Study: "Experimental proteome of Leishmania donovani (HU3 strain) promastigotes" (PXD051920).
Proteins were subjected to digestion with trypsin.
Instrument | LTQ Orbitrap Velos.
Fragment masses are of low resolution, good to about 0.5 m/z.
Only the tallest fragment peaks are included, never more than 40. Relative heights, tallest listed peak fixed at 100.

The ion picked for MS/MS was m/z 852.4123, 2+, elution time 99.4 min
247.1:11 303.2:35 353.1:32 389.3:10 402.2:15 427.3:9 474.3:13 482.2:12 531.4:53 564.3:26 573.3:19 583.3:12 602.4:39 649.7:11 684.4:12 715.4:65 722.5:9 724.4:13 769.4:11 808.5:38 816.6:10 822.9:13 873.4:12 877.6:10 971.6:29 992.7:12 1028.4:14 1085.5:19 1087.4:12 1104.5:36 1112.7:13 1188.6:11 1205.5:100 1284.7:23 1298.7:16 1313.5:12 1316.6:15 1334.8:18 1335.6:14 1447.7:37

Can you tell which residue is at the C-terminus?
Arginine [R].

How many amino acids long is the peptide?
Length: 15 residues.

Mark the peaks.
- 303.2: y3 +AGR
- 402.2: y4 +V
- 531.4: y5 +E
- 602.4: y6 +A
- 715.4: y7 +L
- 1104.5: y10 +C[Carbamidomethyl]ND
- 1205.5: y11 +T
- 1334.8: y12 +E
- 1447.7: y13 +L
- 724.4: y13 2+
- 1087.4: y10-NH3
- 1188.6: y11-NH3
- 1316.6: y12-H2O
- 353.1: b3-NH3
- 482.2: b4-NH3
- 583.3: b5-NH3
- 971.6: b8-H2O
- 1085.5: b9-NH3
- 1284.7: b11-H2O

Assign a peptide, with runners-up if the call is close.
#1 QQLETC[Carbamidomethyl]NDLAEVAGR - 99%

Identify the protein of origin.
Protein phosphatase 2C family protein (CGC20_26850, A0A3S7WZ14), residues 239 to 253 (not unique: other genes encoding it, 2).

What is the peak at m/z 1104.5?
The ion observed at m/z 1104.5 is y10. It represents the last 10 residues (CNDLAEVAGR), charge 1+.

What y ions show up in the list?
y3, y4, y5, y6, y7, y10, y11, y12 and y13.